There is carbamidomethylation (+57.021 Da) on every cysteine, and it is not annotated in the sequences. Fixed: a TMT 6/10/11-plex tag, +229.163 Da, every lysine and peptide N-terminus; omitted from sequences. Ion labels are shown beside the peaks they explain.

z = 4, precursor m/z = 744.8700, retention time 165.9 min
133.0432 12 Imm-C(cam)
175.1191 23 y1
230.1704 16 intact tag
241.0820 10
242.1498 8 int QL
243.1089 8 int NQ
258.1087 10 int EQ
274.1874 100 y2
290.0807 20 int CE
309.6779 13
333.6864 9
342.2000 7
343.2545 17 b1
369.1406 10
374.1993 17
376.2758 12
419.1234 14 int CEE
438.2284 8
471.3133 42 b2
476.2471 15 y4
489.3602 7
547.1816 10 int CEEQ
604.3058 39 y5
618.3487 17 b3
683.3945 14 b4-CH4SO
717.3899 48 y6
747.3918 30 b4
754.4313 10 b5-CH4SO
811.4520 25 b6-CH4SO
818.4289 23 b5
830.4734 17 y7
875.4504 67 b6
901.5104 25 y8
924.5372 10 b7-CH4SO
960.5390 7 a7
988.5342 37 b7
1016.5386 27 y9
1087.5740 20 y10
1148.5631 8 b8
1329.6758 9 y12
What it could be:
  LQM[Oxidation]EAGLCEEQLNQADALLQSDVR - 99%
Modified residues: oxidation on M3; Molecular formula: C120[13C]4H207N34[15N]O45S2; Precursor error: -0.7 ppm; Bonds covered: 18 of 23; Protein: Plectin (PLEC, Q15149); Organism: Homo sapiens; Observed mass: 2975.451 Da; Residues whose order the peaks leave open: E9-L12, N13-Q14, S21-D22

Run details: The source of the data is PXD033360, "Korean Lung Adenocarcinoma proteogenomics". Organism(s): Homo sapiens. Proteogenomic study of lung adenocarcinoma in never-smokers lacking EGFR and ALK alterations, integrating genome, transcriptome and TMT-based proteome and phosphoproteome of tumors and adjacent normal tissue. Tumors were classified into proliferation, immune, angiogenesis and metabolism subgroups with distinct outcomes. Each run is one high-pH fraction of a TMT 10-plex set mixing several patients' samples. Sample details: material: lung tissue; clinical group: never-smoker lung adenocarcinoma without EGFR or ALK alteration; extract: tryptic peptides, high-pH reversed-phase fraction, global proteome; fraction: 18. Peptides were produced with trypsin as the protease. Tandem mass spectra were obtained on Q Exactive by means of HCD fragmentation.